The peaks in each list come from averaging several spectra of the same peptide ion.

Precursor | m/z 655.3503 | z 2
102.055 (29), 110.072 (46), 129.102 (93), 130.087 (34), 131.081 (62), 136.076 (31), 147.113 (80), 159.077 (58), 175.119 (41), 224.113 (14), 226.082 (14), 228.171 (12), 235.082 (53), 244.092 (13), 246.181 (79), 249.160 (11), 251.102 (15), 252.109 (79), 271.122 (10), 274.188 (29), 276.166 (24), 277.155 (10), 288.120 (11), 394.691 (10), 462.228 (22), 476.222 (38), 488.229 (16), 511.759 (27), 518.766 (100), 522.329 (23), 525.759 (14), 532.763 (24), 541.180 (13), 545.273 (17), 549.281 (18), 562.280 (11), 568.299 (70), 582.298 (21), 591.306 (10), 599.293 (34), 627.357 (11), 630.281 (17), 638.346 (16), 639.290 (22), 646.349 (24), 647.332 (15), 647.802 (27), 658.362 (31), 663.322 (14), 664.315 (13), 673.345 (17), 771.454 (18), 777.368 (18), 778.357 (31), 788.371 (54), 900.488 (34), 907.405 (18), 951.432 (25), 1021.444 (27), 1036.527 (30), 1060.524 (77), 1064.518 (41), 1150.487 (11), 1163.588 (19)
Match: MRAEGKDYIVK
Probability correct: 0.99
PTMs: none
Chemical formula: C57H96N16O17S
Calculated mass: 1308.6860 Da
Share of listed intensity explained: 37%
Cleavages seen: 6 of 10
Peak labels:
102.055  Imm-E
129.102  y1-H2O
130.087  y1-NH3
136.076  Imm-Y
147.113  y1
228.171  y2-H2O
246.181  y2
271.122  b2-NH3
394.691  b7++
476.222  b8++
488.229  b4
522.329  y4
532.763  b9++
582.298  b10++
646.349  prec-H2O++
673.345  b6
788.371  b7
951.432  b8
1036.527  a9
1064.518  b9
1163.588  b10

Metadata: Material from Escherichia coli was analysed. Spectra were acquired by HCD fragmentation.